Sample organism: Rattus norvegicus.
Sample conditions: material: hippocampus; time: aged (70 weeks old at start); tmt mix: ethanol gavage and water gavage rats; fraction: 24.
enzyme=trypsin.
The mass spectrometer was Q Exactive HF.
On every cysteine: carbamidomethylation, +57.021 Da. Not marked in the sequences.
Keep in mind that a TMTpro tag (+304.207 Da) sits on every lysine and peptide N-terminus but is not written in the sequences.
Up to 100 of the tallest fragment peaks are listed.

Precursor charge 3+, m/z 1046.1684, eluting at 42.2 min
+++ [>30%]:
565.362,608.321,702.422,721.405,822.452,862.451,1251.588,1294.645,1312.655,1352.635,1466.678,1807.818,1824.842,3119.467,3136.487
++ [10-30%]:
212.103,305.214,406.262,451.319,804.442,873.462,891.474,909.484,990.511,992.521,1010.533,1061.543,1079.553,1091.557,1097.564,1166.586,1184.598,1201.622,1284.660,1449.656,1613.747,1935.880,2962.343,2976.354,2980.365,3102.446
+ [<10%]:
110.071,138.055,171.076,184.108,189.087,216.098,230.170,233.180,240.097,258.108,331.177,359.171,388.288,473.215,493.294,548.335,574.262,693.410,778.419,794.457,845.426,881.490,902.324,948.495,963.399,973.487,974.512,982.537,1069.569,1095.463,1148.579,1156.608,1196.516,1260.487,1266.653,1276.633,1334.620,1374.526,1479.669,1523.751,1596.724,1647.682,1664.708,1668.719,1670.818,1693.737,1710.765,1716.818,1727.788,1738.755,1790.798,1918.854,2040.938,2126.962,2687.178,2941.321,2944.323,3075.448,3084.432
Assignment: TSDLTSTSSQPNFNTCTQCHNK - 0.99
Modifications: only the fixed ones; Chemical formula: C116[13C]14H208N34[15N]4O47S2; Theoretical neutral mass: 3135.4847 Da; Precursor error: -0.4 ppm; Bond coverage: 21 of 21; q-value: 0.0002; Organism: Rattus norvegicus; Stretches of unproven order: none
Marked peaks: 110.071 -> immonium H, 171.076 -> int TS-H2O, 184.108 -> int PN-CO, 189.087 -> int TS, 212.103 -> int PN, 216.098 -> int SQ, 305.214 -> tag ion, 359.171 -> int PNF, 406.262 -> b1+, 451.319 -> y1+, 473.215 -> int PNFN, 493.294 -> b2+, 548.335 -> y2-NH3+, 565.362 -> y2+, 574.262 -> int PNFNT, 608.321 -> b3+, 693.410 -> a4+, 702.422 -> y3+, 721.405 -> b4+, 794.457 -> a5+, 804.442 -> b5-H2O+, 822.452 -> b5+, 845.426 -> y4-NH3+, 862.451 -> y4+, 881.490 -> a6+, 891.474 -> b6-H2O+, 909.484 -> b6+, 973.487 -> y5-NH3+, 982.537 -> a7+, 990.511 -> y5+, 992.521 -> b7-H2O+, 1010.533 -> b7+, 1069.569 -> a8+, 1079.553 -> b8-H2O+, 1091.557 -> y6+, 1097.564 -> b8+, 1156.608 -> a9+, 1166.586 -> b9-H2O+, 1184.598 -> b9+, 1251.588 -> y7+, 1284.660 -> a10+, 1294.645 -> b10-H2O+, 1312.655 -> b10+, 1334.620 -> y8-H2O+, 1352.635 -> y8+, 1449.656 -> y9-NH3+, 1466.678 -> y9+, 1523.751 -> b12+, 1596.724 -> y10-NH3+, 1613.747 -> y10+, 1670.818 -> b13+, 1710.765 -> y11-NH3+, 1727.788 -> y11+, 1807.818 -> y12-NH3+, 1824.842 -> y12+, 1935.880 -> y13-NH3+, 2126.962 -> y15+, 3136.487 -> prec+